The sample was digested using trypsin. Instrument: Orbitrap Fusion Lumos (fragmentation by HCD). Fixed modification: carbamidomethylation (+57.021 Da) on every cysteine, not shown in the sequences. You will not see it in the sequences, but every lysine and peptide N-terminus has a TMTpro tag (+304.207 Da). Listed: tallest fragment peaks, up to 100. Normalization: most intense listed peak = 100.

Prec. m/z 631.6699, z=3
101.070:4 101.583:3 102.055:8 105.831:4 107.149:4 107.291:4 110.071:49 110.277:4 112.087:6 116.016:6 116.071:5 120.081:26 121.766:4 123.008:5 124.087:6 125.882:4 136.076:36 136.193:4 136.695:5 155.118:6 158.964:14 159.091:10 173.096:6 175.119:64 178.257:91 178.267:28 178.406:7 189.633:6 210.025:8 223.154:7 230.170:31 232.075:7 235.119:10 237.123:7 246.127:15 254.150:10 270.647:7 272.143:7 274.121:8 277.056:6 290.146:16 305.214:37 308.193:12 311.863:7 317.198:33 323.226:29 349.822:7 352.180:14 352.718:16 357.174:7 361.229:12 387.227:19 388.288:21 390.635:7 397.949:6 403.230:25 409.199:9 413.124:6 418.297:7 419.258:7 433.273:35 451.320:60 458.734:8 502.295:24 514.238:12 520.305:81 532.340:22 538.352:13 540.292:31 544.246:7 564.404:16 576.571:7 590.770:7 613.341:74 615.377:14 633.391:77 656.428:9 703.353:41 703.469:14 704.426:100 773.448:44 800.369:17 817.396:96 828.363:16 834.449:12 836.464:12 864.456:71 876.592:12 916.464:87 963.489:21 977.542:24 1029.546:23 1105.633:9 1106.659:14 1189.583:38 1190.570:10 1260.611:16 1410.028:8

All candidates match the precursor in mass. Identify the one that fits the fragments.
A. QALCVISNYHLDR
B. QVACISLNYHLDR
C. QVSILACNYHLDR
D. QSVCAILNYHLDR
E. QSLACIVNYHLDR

(E)

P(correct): 99%
Marked peaks: 175.119 (y1+); 290.146 (y2+); 403.230 (y3+); 540.292 (y4+); 270.647 (y4++); 703.353 (y5+); 352.180 (y5++); 817.396 (y6+); 409.199 (y6++); 916.464 (y7+); 458.734 (y7++); 1029.546 (y8+); 1189.583 (y9+); 1260.611 (y10+); 433.273 (b1+); 520.305 (b2+); 633.391 (b3+); 704.426 (b4+); 864.456 (b5+); 977.542 (b6+); 800.369 (y6-NH3+); 502.295 (b2-H2O+); 615.377 (b3-H2O+); 836.464 (a5+); 232.075 (internal AC); 246.127 (internal CI-CO); 274.121 (internal CI); 514.238 (internal VNYH); 101.070 (Imm-Q); 110.071 (Imm-H); 112.087 (Imm-R-NH3); 136.076 (Imm-Y); 305.214 (intact tag)